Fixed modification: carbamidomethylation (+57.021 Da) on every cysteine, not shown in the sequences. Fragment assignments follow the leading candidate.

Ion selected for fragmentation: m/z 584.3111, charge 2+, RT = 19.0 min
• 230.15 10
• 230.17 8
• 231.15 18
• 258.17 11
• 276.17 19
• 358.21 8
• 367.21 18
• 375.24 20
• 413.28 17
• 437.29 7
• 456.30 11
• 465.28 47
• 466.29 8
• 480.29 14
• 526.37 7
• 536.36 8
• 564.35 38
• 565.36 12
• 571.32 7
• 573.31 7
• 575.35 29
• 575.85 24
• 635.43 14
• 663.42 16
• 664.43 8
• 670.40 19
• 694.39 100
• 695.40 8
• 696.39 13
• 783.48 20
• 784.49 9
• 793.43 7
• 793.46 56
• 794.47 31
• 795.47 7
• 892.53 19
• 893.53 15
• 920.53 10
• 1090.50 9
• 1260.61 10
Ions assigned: 230.15 [y2 +PN], 367.21 [y3 +H], 480.29 [y4 +L], 694.39 [y6 +DV], 793.46 [y7 +V], 892.53 [y8 +V], 276.17 [b2 +QF], 375.24 [b3 +V], 258.17 [b2-H2O], 358.21 [b3-NH3], 456.30 [b4-H2O], 571.32 [b5-H2O], 670.40 [b6-H2O], 783.48 [b7-H2O], 920.53 [b8-H2O], 575.35 [prec-H2O 2+], 695.40 [y6 isotope], 794.47 [y7 isotope]
Putative IDs:
  QFVVDVLHPN (confidence 0.99)
Formula: C54H82N14O15; Calculated mass: 1166.6084 Da; Precursor mass error: -0.7 ppm; Matched intensity: 57%; Bond coverage: 6 of 9; From protein: Small ribosomal subunit protein eS24A (RPS24A, P0CX31); Measured neutral mass: 1166.608 Da; Specificity: one end was not made by the enzyme

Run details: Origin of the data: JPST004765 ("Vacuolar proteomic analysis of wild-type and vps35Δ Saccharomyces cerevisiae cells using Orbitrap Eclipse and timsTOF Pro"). Sample: Saccharomyces cerevisiae. Sample conditions: strain: BY4741; material: isolated vacuoles; genotype: wild type; time: stationary phase. Enzyme: trypsin. MS2 resolution: low (0.5 m/z tolerance).